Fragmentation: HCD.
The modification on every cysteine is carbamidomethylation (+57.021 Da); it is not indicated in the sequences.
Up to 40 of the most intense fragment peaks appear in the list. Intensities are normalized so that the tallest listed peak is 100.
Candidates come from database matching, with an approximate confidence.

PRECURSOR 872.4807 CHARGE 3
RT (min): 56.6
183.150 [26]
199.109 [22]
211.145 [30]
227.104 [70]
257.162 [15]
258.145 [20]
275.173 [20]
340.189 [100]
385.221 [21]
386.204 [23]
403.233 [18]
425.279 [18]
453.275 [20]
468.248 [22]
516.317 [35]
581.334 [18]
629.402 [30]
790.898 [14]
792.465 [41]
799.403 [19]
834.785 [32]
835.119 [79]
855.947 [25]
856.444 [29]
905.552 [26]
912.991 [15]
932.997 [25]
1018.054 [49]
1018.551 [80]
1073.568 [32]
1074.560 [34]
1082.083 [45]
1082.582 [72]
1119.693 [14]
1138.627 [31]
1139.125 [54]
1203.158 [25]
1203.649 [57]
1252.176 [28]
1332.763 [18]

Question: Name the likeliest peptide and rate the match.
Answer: LPEIQGIFDRDPDTLLYLLQQK
Chance of being right: 0.99
Alternative assignments: -

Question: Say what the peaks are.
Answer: 275.173: y2 +QK, 403.233: y3 +Q, 516.317: y4 +L, 629.402: y5 +L, 792.465: y6 +Y, 905.552: y7 +L, 1119.693: y9 +TL, 932.997: y15++, 1018.054: y17++ +GI, 1082.083: y18++ +Q, 1138.627: y19++ +I, 1203.158: y20++ +E, 834.785: y21+++ +P, 211.145: b2 +LP, 340.189: b3 +E, 453.275: b4 +I, 581.334: b5 +Q, 799.403: b14++, 855.947: b15++ +L, 257.162: y2-H2O, 258.145: y2-NH3, 385.221: y3-H2O, 386.204: y3-NH3, 1073.568: y18-NH3++, 183.150: a2, 425.279: a4, 199.109: int. PE-CO, 227.104: int. PE, 468.248: int. PEIQ, 835.119: y21+++ M+1, 856.444: b15++ M+1, 1018.551: y17++ M+1, 1082.582: y18++ M+1, 1139.125: y19++ M+1